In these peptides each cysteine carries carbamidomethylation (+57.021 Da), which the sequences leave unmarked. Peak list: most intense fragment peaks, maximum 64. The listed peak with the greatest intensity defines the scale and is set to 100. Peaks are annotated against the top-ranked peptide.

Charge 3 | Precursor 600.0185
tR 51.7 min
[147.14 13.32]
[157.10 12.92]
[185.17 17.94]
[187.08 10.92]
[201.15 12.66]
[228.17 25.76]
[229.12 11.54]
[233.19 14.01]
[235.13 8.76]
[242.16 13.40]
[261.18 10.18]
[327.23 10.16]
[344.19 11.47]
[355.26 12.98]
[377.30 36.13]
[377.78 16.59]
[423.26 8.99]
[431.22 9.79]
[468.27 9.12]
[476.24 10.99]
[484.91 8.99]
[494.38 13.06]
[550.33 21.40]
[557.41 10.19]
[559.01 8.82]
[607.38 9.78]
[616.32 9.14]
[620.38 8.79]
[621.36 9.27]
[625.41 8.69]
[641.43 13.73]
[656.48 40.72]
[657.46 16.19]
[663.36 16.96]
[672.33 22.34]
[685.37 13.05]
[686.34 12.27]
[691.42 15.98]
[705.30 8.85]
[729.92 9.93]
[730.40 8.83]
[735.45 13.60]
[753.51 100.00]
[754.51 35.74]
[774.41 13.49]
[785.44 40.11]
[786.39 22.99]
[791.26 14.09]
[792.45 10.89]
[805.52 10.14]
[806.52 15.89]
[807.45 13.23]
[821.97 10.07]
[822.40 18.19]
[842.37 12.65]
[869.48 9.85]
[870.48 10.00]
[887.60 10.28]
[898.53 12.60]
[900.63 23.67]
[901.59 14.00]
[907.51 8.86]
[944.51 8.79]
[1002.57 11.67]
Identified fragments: 147.14 y1 +K, 656.48 y6, 753.51 y7 +P, 377.30 y7^2, 900.63 y8 +F, 185.17 b2 +LA, 242.16 b3 +G, 355.26 b4 +I, 468.27 b5 +I, 785.44 b8 +DSD, 898.53 b9 +I, 620.38 b12^2 +FPP, 657.46 y6 isotope, 754.51 y7 isotope, 786.39 b8 isotope, 901.59 y8 isotope
Best hit: LAGIIDSDIFPPISVIK (confident)
Mods: none
Mass error: +2.7 ppm
Share of listed intensity explained: 42%
Backbone bonds with an ion: 10 of 16
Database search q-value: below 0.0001
Species: Nitrosopumilus maritimus

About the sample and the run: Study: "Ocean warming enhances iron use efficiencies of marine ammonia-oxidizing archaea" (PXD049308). The origin of the sample is Nitrosopumilus maritimus SCM1. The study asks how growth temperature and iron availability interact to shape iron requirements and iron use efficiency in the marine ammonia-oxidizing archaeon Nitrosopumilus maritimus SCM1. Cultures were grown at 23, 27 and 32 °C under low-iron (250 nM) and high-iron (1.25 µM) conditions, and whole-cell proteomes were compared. Experimental condition: strain: SCM1; material: whole cells; medium: trace metal clean medium with 1 mM ammonia. Enzyme used for proteolysis: trypsin. Spectra were acquired on Orbitrap Fusion. Fragment masses are of low resolution, good to about 0.5 m/z.